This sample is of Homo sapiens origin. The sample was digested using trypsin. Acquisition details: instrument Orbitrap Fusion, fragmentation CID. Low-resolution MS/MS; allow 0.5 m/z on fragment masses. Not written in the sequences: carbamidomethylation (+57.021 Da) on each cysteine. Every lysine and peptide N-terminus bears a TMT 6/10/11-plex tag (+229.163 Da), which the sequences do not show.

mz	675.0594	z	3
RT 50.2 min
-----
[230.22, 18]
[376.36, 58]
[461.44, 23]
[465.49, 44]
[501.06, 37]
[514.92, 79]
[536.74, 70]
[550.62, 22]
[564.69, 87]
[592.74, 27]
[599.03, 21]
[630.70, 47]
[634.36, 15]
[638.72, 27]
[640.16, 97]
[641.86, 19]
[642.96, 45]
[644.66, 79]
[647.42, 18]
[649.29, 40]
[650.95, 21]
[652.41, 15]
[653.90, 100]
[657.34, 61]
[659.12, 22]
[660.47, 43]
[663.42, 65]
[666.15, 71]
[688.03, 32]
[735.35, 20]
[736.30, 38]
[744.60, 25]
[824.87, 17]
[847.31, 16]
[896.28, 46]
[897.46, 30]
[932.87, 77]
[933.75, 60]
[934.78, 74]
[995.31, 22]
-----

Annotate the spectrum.
mz,ion
376.36,y1
649.29,y3
736.30,y4
896.28,y5
995.31,y6
465.49,b5(2+)
514.92,b6(2+)
564.69,b7(2+)
644.66,b8(2+)
688.03,b9(2+)
744.60,b10(2+)
824.87,b11(2+)
735.35,b10-H2O(2+)
897.46,y5+i

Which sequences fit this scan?
GKSPTVVCSLCK
Assignment confidence: secure, 99%

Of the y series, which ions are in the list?
y1, y3, y4, y5 and y6.